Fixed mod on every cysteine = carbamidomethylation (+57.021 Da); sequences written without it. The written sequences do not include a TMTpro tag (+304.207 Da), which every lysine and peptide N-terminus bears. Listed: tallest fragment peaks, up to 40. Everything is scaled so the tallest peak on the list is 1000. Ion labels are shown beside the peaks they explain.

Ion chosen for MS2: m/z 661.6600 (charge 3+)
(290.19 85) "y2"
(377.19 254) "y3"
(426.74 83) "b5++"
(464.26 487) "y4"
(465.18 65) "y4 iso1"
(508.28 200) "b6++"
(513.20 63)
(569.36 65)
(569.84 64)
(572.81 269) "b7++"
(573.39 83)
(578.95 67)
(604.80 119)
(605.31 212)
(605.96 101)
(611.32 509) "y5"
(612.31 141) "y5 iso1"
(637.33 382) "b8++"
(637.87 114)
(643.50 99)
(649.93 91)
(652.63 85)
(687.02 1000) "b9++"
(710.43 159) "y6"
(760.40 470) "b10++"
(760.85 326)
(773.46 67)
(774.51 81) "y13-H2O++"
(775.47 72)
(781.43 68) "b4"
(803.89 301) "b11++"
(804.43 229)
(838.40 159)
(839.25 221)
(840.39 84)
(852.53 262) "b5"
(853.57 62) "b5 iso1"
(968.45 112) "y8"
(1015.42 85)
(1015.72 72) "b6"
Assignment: LAYEAYEEVFSSDR
ID confidence: 99%
Elemental formula: C83[13C]7H132N18[15N]2O30 | Precursor error: -0.6 ppm | Explained intensity: 68% | Bonds covered: 9 of 13 | From protein: Transaldolase (tal, A0ABY3WP37) | Residues: 237-250 | Order taken from the database: L1-E4, D13-R14

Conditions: The sample was obtained from Streptomyces formicae. Conditions of this sample: material: whole-cell biomass; medium: SFM agar; time: 5 days growth. Proteins were proteolysed with trypsin. Instrument = Orbitrap Eclipse; fragmentation = CID. Fragment tolerance: 0.5 m/z.